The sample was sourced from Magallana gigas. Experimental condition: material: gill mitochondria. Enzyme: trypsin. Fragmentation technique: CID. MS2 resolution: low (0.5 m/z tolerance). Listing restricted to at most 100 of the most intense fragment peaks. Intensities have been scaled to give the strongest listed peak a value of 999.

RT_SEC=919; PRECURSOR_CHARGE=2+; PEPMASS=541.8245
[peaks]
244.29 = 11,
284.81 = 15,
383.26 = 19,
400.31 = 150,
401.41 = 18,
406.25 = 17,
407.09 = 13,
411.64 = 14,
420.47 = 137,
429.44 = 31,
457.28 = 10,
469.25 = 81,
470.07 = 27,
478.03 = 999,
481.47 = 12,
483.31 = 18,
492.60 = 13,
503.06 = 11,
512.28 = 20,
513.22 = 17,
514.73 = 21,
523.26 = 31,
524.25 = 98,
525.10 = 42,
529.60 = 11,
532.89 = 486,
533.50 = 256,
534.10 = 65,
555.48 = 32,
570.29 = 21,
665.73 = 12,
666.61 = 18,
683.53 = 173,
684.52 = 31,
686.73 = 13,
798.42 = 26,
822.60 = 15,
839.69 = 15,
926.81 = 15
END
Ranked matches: no peptide assigned
Precursor neutral mass: 1081.634 Da